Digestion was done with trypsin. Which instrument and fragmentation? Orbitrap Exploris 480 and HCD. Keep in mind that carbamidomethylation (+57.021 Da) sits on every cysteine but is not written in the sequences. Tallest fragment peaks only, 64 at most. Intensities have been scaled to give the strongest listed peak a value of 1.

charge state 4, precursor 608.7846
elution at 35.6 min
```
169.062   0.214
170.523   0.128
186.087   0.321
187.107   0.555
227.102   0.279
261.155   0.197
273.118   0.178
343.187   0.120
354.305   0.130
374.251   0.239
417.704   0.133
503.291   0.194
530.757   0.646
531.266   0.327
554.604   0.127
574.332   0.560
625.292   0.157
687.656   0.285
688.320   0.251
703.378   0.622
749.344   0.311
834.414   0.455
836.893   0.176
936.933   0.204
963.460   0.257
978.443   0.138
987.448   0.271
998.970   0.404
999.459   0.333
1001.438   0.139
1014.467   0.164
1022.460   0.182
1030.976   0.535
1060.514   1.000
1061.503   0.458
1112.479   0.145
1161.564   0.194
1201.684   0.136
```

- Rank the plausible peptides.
  VSGQSTEAHVQM[+15.9949]TPEMEAEARK - near certain, 99%

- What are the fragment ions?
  [(186.09, "internal-GQ"), (187.11, "b2"), (227.10, "internal-PE"), (273.12, "internal-SGQ"), (343.19, "y6-H2O 2+"), (374.25, "y3"), (417.70, "y7 2+"), (503.29, "y4"), (530.76, "y9 2+"), (574.33, "y5"), (687.66, "y18 3+"), (703.38, "y6"), (749.34, "y20 3+"), (834.41, "y7"), (836.89, "y14 2+"), (936.93, "y16 2+"), (963.46, "y8"), (978.44, "y17-H2O 2+"), (987.45, "y17 2+"), (998.97, "y18-CH4SO 2+"), (1022.46, "y18-NH3 2+"), (1030.98, "y18 2+"), (1060.51, "y9"), (1161.56, "y10")]

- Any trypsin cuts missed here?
  1, located after R21.

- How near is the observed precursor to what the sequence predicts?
  The m/z should be 608.7850 in theory, so the error is -0.6 ppm.